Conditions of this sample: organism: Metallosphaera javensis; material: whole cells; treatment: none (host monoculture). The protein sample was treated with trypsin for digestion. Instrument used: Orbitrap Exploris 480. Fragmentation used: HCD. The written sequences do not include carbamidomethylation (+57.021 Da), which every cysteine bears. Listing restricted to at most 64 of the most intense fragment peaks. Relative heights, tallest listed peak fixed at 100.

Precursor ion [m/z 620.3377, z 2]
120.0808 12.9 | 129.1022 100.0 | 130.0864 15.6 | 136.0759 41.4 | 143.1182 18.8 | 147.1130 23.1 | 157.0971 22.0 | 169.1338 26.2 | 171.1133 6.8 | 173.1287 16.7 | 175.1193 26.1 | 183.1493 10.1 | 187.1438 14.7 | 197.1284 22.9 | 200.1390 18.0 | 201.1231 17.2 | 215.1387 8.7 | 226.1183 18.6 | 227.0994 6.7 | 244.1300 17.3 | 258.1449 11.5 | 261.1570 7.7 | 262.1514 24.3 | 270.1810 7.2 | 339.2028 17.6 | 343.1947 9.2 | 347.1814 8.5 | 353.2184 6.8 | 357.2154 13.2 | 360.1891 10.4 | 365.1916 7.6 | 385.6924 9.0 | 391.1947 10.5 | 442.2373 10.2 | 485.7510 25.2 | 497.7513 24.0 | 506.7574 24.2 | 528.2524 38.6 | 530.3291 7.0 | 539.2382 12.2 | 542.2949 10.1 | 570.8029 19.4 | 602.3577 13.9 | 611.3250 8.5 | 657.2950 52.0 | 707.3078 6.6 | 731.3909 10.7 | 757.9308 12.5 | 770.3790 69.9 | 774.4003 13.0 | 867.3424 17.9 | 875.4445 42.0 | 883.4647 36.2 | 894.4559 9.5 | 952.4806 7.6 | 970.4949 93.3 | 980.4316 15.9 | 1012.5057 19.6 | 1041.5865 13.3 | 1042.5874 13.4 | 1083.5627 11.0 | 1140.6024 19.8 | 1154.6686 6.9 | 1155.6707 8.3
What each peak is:
- a2, 129.1022
- internal GI-CO, 143.1182
- b2, 157.0971
- internal GI, 171.1133
- internal IS-CO, 173.1287
- y1, 175.1193
- internal IS, 201.1231
- internal GIS, 258.1449
- y2, 262.1514
- b3, 270.1810
- b4-H2O, 339.2028
- b4, 357.2154
- y6^2, 385.6924
- y3, 391.1947
- y7^2, 442.2373
- y8^2, 485.7510
- y4, 528.2524
- y9^2, 542.2949
- y10^2, 570.8029
- prec-H2O^2, 611.3250
- y5, 657.2950
- y6, 770.3790
- y7, 883.4647
- y8-H2O, 952.4806
- y8, 970.4949
- y10, 1140.6024
Leading candidate: VGISLLEHESR (high)
Mods: none
Monoisotopic mass: 1238.6619 Da
Explained intensity: 55%
Backbone bonds with an ion: 10 of 10
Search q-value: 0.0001
Measured neutral mass: 1238.661 Da
Residues whose order the peaks leave open: none